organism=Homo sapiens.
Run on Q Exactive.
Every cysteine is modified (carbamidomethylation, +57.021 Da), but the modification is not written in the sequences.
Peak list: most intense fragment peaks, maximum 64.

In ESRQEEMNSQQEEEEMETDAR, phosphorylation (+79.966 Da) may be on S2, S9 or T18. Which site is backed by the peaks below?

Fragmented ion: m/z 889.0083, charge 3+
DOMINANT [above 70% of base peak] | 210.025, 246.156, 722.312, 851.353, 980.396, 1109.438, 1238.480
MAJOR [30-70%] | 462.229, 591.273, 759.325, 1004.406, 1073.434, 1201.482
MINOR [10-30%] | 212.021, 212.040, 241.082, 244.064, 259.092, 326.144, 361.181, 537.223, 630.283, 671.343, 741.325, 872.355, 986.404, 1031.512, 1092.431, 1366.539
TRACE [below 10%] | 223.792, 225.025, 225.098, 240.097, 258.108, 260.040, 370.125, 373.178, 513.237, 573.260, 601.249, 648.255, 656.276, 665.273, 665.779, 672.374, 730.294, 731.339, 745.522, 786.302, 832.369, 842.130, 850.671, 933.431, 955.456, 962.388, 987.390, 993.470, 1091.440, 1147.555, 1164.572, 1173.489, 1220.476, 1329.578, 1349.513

Judged by b_5 at 630.283, b_6 at 759.325 and b_8 at 1004.406, the fit is to S9 and not to S2. The ion evidence from y_6 at 722.312, y_7 at 851.353 and y_9 at 1109.438 matches a modified S9 and not a modification on T18. The modification resides on S9; written in full, ESRQEEMNS(ph)QQEEEEMETDAR.

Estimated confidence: 99%
Identified fragments: 240.097 = internal QE-H2O, 241.082 = internal EE-H2O, 246.156 = y_2, 258.108 = internal QE, 259.092 = internal EE, 361.181 = y_3, 373.178 = b_3, 462.229 = y_4, 537.223 = b_9-H3PO4++, 573.260 = y_5-H2O, 591.273 = y_5, 601.249 = b_10-H3PO4++, 630.283 = b_5, 665.273 = b_11-H3PO4++, 665.779 = b_11-H3PO4++ isotope, 722.312 = y_6, 731.339 = a_6, 759.325 = b_6, 851.353 = y_7, 872.355 = b_7-H2O, 962.388 = y_8-H2O, 980.396 = y_8, 986.404 = b_8-H2O, 987.390 = b_8-NH3, 1004.406 = b_8, 1073.434 = b_9-H3PO4, 1109.438 = y_9, 1201.482 = b_10-H3PO4, 1220.476 = y_10-H2O, 1238.480 = y_10, 1349.513 = y_11-NH3, 1366.539 = y_11